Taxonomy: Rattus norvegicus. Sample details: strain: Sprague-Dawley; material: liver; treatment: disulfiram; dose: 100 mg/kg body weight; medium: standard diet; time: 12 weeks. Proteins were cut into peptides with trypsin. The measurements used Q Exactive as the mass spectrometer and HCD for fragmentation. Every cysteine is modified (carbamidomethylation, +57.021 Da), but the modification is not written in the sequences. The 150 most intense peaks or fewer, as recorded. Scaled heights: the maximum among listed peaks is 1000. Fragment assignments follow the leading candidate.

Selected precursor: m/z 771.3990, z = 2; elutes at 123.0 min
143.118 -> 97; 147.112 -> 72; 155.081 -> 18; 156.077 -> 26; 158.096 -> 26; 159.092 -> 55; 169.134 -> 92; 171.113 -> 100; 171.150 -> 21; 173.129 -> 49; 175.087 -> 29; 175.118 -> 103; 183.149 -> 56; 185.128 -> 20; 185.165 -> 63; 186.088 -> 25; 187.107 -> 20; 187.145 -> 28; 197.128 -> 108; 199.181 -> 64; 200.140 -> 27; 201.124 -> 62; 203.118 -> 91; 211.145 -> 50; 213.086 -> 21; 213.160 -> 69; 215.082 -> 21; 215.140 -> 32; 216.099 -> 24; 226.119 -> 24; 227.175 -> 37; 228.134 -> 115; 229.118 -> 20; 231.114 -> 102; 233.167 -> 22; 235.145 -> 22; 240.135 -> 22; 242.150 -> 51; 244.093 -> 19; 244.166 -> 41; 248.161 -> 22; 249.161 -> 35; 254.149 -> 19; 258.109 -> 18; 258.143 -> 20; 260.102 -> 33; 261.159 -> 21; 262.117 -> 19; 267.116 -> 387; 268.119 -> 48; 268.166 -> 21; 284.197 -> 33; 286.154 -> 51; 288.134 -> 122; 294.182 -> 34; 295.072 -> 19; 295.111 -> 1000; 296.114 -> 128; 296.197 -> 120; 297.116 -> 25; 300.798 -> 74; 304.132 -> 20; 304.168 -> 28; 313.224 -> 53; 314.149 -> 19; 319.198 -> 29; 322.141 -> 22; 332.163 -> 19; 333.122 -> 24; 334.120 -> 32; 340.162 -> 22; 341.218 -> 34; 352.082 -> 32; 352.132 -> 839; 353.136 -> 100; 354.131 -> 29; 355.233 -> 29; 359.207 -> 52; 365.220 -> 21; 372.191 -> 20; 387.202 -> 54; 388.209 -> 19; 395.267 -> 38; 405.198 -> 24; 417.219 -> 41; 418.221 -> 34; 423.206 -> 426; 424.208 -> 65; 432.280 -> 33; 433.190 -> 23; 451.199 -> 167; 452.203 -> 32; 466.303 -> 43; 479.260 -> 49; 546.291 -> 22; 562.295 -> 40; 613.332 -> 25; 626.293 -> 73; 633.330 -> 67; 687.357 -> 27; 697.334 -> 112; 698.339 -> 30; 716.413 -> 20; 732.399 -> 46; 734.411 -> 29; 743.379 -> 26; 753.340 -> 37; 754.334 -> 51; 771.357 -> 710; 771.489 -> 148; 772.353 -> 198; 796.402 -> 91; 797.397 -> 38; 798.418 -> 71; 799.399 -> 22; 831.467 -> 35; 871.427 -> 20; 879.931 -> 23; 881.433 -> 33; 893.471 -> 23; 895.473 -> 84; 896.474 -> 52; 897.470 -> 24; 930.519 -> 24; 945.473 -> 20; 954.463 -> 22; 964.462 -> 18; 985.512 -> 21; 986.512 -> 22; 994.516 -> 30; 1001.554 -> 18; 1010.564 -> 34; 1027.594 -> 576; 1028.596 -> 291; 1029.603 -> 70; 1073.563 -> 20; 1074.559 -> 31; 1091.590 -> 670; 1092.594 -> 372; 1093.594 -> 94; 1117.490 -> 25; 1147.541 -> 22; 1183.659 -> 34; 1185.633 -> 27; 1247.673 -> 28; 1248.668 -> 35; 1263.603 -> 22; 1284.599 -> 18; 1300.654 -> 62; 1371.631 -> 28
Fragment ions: 147.112 = y(1) | 294.182 = y(2) | 365.220 = y(3) | 479.260 = y(4) | 626.293 = y(5) | 697.334 = y(6) | 796.402 = y(7) | 895.473 = y(8) | 1091.590 = y(10) | 546.291 = y(10) 2+ | 1247.673 = y(12) | 295.111 = b(2) | 352.132 = b(3) | 451.199 = b(4) | 562.295 = y(5)-CH4SO | 633.330 = y(6)-CH4SO | 732.399 = y(7)-CH4SO | 831.467 = y(8)-CH4SO | 1027.594 = y(10)-CH4SO | 1074.559 = y(10)-NH3 | 231.114 = b(2)-CH4SO | 288.134 = b(3)-CH4SO | 334.120 = b(3)-H2O | 387.202 = b(4)-CH4SO | 433.190 = b(4)-H2O | 267.116 = a(2) | 423.206 = a(4) | 143.118 = int VA-CO | 169.134 = int VP-CO | 171.113 = int VA | 186.088 = int NA | 197.128 = int VP | 254.149 = int GVP | 296.197 = int VPV | 304.168 = int FGV | 333.122 = int AM[Oxidation]N | 395.267 = int VPVV | 417.219 = int VVAM[Oxidation] | 466.303 = int PVVVA | 613.332 = int PVVVAM[Oxidation] | 268.119 = a(2) M+1 | 296.114 = b(2) M+1 | 297.116 = b(2) M+2 | 353.136 = b(3) M+1 | 388.209 = b(4)-CH4SO M+1 | 424.208 = a(4) M+1 | 452.203 = b(4) M+1 | 698.339 = y(6) M+1 | 896.474 = y(8) M+1 | 897.470 = y(8) M+2 | 1028.596 = y(10)-CH4SO M+1 | 1029.603 = y(10)-CH4SO M+2 | 1092.594 = y(10) M+1 | 1093.594 = y(10) M+2 | 1248.668 = y(12) M+1
Shortlist: {"M[Oxidation]FGVPVVVAM[Oxidation]NAFK": "99%"}
Mass error: +3.4 ppm | Matched intensity: 64% | Neutral mass: 1540.783 Da